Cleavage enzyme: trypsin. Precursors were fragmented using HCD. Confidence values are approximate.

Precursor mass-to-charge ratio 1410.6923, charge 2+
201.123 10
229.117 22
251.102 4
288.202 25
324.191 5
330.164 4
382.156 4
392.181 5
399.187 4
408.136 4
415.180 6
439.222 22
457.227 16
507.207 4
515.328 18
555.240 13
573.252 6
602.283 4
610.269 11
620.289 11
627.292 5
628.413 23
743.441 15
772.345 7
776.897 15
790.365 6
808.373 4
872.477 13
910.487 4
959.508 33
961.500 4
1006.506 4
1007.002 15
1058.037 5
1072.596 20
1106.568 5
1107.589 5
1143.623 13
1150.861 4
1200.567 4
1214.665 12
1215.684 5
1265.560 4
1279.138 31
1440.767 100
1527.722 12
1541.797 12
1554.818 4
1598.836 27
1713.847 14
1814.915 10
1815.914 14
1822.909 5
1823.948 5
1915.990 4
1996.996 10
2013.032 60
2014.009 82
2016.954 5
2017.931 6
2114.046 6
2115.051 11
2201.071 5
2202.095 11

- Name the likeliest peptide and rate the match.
  EVLDYSTPTTN[+0.9840]GTPEAALSEDINLIR, 0.99

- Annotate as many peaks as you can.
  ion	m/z
y2	288.202
y4	515.328
y5	628.413
y6	743.441
y7	872.477
y8	959.508
y9	1072.596
y10	1143.623
y11	1214.665
y13	1440.767
y14	1541.797
y15	1598.836
y16	1713.847
y17	1814.915
y18	1915.990
y19	2013.032
y19^2+	1007.002
y20	2114.046
y21	2201.071
b2	229.117
b4	457.227
b5	620.289
b7	808.373
b3-H2O	324.191
b4-H2O	439.222
b5-H2O	602.283
b7-H2O	790.365
a2	201.123
YS internal	251.102
LSE internal	330.164
LDY internal	392.181
TPEA internal	399.187
PTTN[+0.9840] internal	415.180
PTTN[+0.9840]GT internal	573.252
y17 iso1	1815.914
y20 iso1	2115.051

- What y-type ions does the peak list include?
  y2, y4, y5, y6, y7, y8, y9, y10, y11, y13, y14, y15, y16, y17, y18, y19, y20 and y21.

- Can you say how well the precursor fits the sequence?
  The calculated m/z comes out at 1410.6929, for an error of -0.4 ppm.

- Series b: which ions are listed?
  b2, b4, b5 and b7.

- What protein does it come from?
  Signal recognition particle receptor subunit alpha (SRPRA, P08240), residues 257 to 282.